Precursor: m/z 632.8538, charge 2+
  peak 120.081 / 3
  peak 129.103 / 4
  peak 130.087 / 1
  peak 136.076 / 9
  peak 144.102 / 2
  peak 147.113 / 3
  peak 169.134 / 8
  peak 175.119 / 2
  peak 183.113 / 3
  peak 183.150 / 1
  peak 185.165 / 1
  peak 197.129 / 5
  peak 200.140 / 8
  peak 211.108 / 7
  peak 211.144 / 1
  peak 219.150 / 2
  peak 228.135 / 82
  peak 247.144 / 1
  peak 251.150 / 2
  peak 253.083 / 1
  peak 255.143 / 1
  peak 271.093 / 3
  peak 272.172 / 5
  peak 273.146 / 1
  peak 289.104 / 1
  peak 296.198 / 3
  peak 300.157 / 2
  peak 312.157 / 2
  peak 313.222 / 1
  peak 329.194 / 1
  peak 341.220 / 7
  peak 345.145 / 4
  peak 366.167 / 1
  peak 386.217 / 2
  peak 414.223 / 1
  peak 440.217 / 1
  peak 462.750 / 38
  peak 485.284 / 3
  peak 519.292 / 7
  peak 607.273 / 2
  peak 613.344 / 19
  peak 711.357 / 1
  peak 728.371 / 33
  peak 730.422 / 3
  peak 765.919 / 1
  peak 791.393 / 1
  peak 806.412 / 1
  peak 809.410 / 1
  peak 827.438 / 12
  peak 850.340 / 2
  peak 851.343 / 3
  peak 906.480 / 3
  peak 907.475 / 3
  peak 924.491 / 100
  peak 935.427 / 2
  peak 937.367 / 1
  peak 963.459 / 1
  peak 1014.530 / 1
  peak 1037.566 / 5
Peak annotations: 924.491 y9; 228.135 b2; 462.750 y9 2+; 200.140 a2; 519.292 y10 2+; 341.220 b3; 211.108 b2-NH3; 1037.566 y10; 129.103 y1-H2O; 907.475 y9-H2O M+1; 147.113 y1; 906.480 y9-H2O; 251.150 internal IH; 313.222 a3; 130.087 y1-NH3
Best candidate: NIIHVVGGNDVK - 55%

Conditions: Taxonomy: Mus musculus. Recorded for this sample: material: placental extracellular vesicles; time: embryonic day 10.5; extract: size exclusion chromatography EVs, gel band. Proteolysis: trypsin. The peptides were measured on Orbitrap Fusion.